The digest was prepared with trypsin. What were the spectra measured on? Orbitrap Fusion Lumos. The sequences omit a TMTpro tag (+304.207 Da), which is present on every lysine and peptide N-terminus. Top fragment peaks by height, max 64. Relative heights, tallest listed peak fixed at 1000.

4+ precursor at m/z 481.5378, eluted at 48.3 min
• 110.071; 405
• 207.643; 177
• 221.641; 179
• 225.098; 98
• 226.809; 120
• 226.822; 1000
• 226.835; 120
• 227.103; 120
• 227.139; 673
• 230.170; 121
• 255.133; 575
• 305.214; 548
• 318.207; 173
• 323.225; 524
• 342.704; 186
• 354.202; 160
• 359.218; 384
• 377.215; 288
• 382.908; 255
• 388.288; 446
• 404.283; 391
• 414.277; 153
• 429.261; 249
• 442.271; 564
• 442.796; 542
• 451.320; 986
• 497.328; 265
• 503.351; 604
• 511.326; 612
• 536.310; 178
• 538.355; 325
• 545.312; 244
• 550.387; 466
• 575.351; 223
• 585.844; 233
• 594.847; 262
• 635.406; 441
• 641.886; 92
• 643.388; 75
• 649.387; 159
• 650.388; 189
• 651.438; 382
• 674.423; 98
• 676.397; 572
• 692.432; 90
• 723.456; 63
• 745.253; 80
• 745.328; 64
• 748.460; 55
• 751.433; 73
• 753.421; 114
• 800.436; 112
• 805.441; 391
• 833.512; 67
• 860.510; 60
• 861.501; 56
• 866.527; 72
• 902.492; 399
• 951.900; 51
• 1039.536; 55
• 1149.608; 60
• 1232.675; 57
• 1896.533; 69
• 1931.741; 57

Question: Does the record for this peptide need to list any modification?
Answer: No, none.

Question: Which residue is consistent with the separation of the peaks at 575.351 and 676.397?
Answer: Gap of 101.046 observed, consistent with residue mass 101.048 for threonine (T).

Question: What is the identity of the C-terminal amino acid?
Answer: R = arginine.

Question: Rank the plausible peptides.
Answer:
* FKHPETSTLVR: almost certain, 99%

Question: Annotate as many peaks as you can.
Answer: 575.351 y(5), 676.397 y(6), 805.441 y(7), 902.492 y(8), 442.796 b(2)^2, 511.326 b(3)^2, 110.071 Imm-H, 305.214 tag ion

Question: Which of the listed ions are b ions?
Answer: b2 and b3.